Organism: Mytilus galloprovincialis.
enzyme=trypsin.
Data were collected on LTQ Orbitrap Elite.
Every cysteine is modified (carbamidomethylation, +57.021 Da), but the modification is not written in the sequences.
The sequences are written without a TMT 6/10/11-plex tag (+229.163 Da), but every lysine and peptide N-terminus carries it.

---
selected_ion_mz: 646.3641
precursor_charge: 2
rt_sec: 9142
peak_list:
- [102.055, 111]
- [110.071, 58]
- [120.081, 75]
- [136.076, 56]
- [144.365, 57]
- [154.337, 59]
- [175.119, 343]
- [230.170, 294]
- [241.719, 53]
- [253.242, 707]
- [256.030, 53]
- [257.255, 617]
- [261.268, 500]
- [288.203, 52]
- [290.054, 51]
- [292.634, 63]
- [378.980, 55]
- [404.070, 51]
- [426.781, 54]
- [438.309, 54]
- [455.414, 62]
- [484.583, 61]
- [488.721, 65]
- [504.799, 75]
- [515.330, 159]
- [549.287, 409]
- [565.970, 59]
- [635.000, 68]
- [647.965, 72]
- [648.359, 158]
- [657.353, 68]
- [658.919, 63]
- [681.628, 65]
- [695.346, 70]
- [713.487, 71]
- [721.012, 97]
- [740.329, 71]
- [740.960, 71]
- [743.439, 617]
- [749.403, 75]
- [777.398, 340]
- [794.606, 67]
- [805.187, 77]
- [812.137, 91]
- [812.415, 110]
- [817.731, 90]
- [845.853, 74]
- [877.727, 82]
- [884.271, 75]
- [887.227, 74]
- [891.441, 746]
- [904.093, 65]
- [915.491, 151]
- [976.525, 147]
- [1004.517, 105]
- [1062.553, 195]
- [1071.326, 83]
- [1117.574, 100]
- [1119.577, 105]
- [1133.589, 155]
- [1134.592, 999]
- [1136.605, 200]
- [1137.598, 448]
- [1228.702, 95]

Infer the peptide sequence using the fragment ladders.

Precursor neutral mass is 1290.714 Da (m/z 646.3641, charge state 2+).

y series, C-terminal end first, starting from the mass of water plus a proton (19.018):
y1 175.119: +156.101 = R
y2 288.203: +113.084 = L/I
y4 515.330: +227.127 = a mass that would fit A + R, or L/I + N, or Q + V
y6 743.439: +228.109 = a mass that would fit D + L/I, or E + V, or M + P
y8 915.491: +172.052 = a mass that would fit D + G
Last y -> MH+ (whole peptide): 376.23 = F with the terminal +229.16

For the b series, read from the N-terminus and start from a proton (1.007):
b(n) 549.287: +548.280 = residues not identified by this step
b(n) 648.359: +99.072 = V
b(n) 777.398: +129.039 = E
b(n) 891.441: +114.043 = N
b(n) 1004.517: +113.076 = L/I
Subtracting water and the last b ion from MH+: 269.19 = a mass that would fit L/I + R

Putting the steps together: F[gap 172.052]VENLLR. This is not a full sequence. Mass does not tell L from I, so L stands for either.

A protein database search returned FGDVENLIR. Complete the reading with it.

172.052 Da is GD, whose residues add up to 172.048.
Calculated mass 1290.713 Da; observed 1290.714 Da.

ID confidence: 99%
What each peak is:
imm(E) 102.055
imm(F) 120.081
y1 175.119
cleaved tag 230.170
y2 288.203
y4 515.330
b3 549.287
b4 648.359
y6 743.439
a5 749.403
b5 777.398
b6 891.441
y8 915.491
a7 976.525
b7 1004.517